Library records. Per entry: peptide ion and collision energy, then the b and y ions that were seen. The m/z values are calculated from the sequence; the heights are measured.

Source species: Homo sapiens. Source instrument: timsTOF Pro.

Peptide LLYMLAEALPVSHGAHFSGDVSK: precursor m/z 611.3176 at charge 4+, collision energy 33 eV
- 234.145 (38) [y2]
- 296.650 (66) [y6^2]
- 333.213 (57) [y3]
- 390.239 (34) [b3]
- 502.743 (8) [y10^2]
- 505.262 (33) [y5]
- 571.273 (61) [y11^2]
- 614.789 (51) [y12^2]
- 634.363 (40) [b5]
- 664.323 (39) [y13^2]
- 705.400 (37) [b6]
- 712.849 (100) [y14^2]
- 739.362 (30) [y7]
- 769.392 (44) [y15^2]
- 804.910 (66) [y16^2]
- 852.451 (10) [b16^2]
- 869.431 (30) [y17^2]
- 876.421 (50) [y8]
- 904.950 (38) [y18^2]
- 905.480 (26) [b8]
- 947.458 (18) [y9]
- 961.492 (21) [y19^2]
- 1004.480 (11) [y10]
- 1027.012 (11) [y20^2]
- 1115.617 (18) [b10]
- 1141.538 (43) [y11]
- 1228.571 (45) [y12]

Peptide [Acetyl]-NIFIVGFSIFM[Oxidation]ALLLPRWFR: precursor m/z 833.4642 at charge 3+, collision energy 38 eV
- 530.297 (26) [b4]
- 629.366 (34) [b5]
- 733.410 (8) [y11^2]
- 833.456 (62) [b7]
- 833.469 (100) [y13^2]
- 874.505 (60) [y6]
- 920.488 (8) [b8]
- 987.589 (28) [y7]
- 1041.590 (60) [y17^2]
- 1089.103 (39) [b18^2]
- 1511.797 (18) [b13]

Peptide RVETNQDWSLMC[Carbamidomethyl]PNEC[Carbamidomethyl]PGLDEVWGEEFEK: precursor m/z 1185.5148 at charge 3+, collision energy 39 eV
- 385.219 (21) [b3]
- 423.224 (19) [y3]
- 486.267 (21) [b4]
- 512.243 (9) [y8^2]
- 552.266 (36) [y4]
- 558.757 (59) [b9^2]
- 600.310 (46) [b5]
- 615.299 (53) [b10^2]
- 680.819 (34) [b11^2]
- 681.309 (21) [y5]
- 738.330 (9) [y6]
- 760.835 (50) [b12^2]
- 767.857 (44) [y13^2]
- 843.396 (21) [b7]
- 847.872 (38) [y14^2]
- 924.410 (42) [y7]
- 930.904 (51) [b15^2]
- 1010.919 (100) [b16^2]
- 1017.941 (41) [y17^2]
- 1023.478 (41) [y8]
- 1029.475 (18) [b8]
- 1097.956 (39) [y18^2]
- 1116.507 (47) [b9]
- 1144.498 (45) [b19^2]
- 1152.521 (37) [y9]
- 1163.477 (59) [y19^2]
- 1229.591 (44) [b10]
- 1263.535 (36) [y21^2]
- 1266.533 (10) [b21^2]
- 1267.548 (38) [y10]
- 1316.067 (52) [b22^2]
- 1360.631 (23) [b11]
- 1409.107 (19) [b23^2]
- 1437.653 (21) [y12]
- 1502.139 (20) [b25^2]
- 1520.662 (33) [b12]

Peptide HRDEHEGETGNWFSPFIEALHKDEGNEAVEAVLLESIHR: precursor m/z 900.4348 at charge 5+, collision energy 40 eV
- 312.178 (33) [y2]
- 321.172 (40) [y5^2]
- 402.673 (39) [b6^2]
- 409.194 (23) [b3]
- 425.262 (18) [y3]
- 431.184 (92) [b7^2]
- 434.256 (46) [y7^2]
- 483.790 (50) [y8^2]
- 495.705 (31) [b8^2]
- 512.294 (39) [y4]
- 519.309 (29) [y9^2]
- 538.237 (18) [b4]
- 546.229 (50) [b9^2]
- 574.739 (100) [b10^2]
- 631.761 (72) [b11^2]
- 641.337 (54) [y5]
- 675.296 (19) [b5]
- 724.801 (33) [b12^2]
- 754.421 (76) [y6]
- 798.335 (55) [b13^2]
- 841.851 (73) [b14^2]
- 867.505 (43) [y7]
- 883.458 (30) [y16^2]
- 890.377 (7) [b15^2]
- 940.971 (11) [y17^2]
- 963.911 (18) [b16^2]
- 966.573 (29) [y8]
- 1005.019 (40) [y18^2]
- 1020.453 (9) [b17^2]
- 1037.610 (26) [y9]
- 1073.548 (17) [y19^2]
- 1084.975 (33) [b18^2]
- 1166.653 (7) [y10]
- 1245.565 (25) [b21^2]
- 1265.721 (34) [y11]

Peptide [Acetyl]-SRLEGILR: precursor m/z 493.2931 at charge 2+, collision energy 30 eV
- 286.151 (59) [b2]
- 288.203 (46) [y2]
- 399.235 (71) [b3]
- 401.287 (62) [y3]
- 585.299 (88) [b5]
- 587.351 (100) [y5]
- 698.383 (59) [b6]
- 700.435 (76) [y6]
- 811.467 (64) [b7]

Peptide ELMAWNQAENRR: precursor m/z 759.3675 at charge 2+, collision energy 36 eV
- 243.134 (74) [b2]
- 331.220 (70) [y2]
- 374.174 (50) [b3]
- 445.263 (94) [y3]
- 631.291 (100) [b5]
- 745.334 (50) [b6]
- 773.401 (24) [y6]
- 873.392 (74) [b7]
- 887.444 (58) [y7]
- 944.429 (48) [b8]
- 1144.561 (20) [y9]
- 1343.616 (40) [b11]

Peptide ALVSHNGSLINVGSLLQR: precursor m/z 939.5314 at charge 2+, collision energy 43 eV
- 284.197 (65) [b3]
- 303.178 (13) [y2]
- 416.262 (64) [y3]
- 508.288 (17) [b5]
- 529.346 (41) [y4]
- 616.378 (15) [y5]
- 622.331 (100) [b6]
- 673.399 (95) [y6]
- 679.352 (61) [b7]
- 766.384 (40) [b8]
- 772.468 (29) [y7]
- 879.468 (47) [b9]
- 886.510 (64) [y8]
- 992.552 (52) [b10]
- 999.595 (93) [y9]
- 1106.595 (13) [b11]
- 1112.679 (65) [y10]
- 1205.664 (31) [b12]
- 1262.685 (44) [b13]
- 1370.775 (29) [y13]

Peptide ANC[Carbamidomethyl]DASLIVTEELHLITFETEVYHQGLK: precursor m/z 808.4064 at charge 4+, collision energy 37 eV
- 260.197 (51) [y2]
- 317.218 (14) [y3]
- 346.118 (98) [b3]
- 373.203 (45) [y6^2]
- 422.737 (57) [y7^2]
- 445.277 (7) [y4]
- 461.145 (7) [b4]
- 487.259 (28) [y8^2]
- 532.182 (27) [b5]
- 537.783 (72) [y9^2]
- 582.336 (19) [y5]
- 602.304 (30) [y10^2]
- 619.214 (22) [b6]
- 675.838 (62) [y11^2]
- 726.362 (8) [y12^2]
- 732.298 (24) [b7]
- 745.399 (67) [y6]
- 782.904 (29) [y13^2]
- 839.446 (15) [y14^2]
- 844.468 (47) [y7]
- 845.382 (20) [b8]
- 890.451 (73) [b16^2]
- 907.975 (33) [y15^2]
- 944.451 (67) [b9]
- 964.517 (21) [y16^2]
- 973.510 (20) [y8]
- 1029.039 (39) [y17^2]
- 1045.498 (20) [b10]
- 1074.558 (34) [y9]
- 1079.030 (17) [b19^2]
- 1093.560 (100) [y18^2]
- 1144.084 (46) [y19^2]
- 1193.618 (55) [y20^2]
- 1203.600 (32) [y10]
- 1250.160 (8) [y21^2]
- 1306.702 (16) [y22^2]

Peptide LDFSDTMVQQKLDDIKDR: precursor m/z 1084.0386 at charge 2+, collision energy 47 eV
- 229.118 (81) [b2]
- 290.146 (91) [y2]
- 376.187 (100) [b3]
- 463.219 (19) [b4]
- 679.293 (91) [b6]
- 761.379 (61) [y6]
- 874.463 (83) [y7]

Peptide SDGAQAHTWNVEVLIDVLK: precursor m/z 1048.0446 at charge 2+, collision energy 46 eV
- 331.125 (11) [b4]
- 459.183 (65) [b5]
- 474.292 (100) [y4]
- 530.221 (11) [b6]
- 587.376 (30) [y5]
- 667.279 (50) [b7]
- 700.460 (50) [y6]
- 768.327 (33) [b8]
- 799.529 (26) [y7]
- 1027.640 (29) [y9]
- 1141.683 (52) [y10]
- 1167.518 (58) [b11]
- 1296.560 (12) [b12]
- 1327.762 (11) [y11]
- 1428.810 (25) [y12]

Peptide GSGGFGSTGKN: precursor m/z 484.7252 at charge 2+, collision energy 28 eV
- 259.104 (27) [b4]
- 261.156 (19) [y2]
- 318.177 (30) [y3]
- 406.172 (33) [b5]
- 419.225 (31) [y4]
- 506.257 (37) [y5]
- 550.226 (7) [b7]
- 563.278 (100) [y6]
- 710.347 (34) [y7]
- 767.368 (33) [y8]
- 824.390 (31) [y9]
- 836.390 (20) [b10]

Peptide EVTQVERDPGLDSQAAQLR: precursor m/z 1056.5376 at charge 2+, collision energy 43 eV
- 773.426 (47) [y7]
- 957.464 (100) [b8]
- 1058.559 (51) [y10]
- 1155.612 (72) [y11]
- 1339.649 (47) [b12]

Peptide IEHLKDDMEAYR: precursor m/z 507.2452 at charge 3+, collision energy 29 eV
- 338.182 (100) [y2]
- 380.193 (27) [b3]
- 409.219 (86) [y3]
- 426.217 (39) [b7^2]
- 450.182 (42) [y7^2]
- 538.262 (34) [y4]
- 570.771 (55) [y9^2]
- 621.372 (37) [b5]
- 639.301 (57) [y10^2]
- 669.302 (53) [y5]
- 703.822 (48) [y11^2]
- 784.329 (13) [y6]
- 899.356 (69) [y7]
- 1027.451 (24) [y8]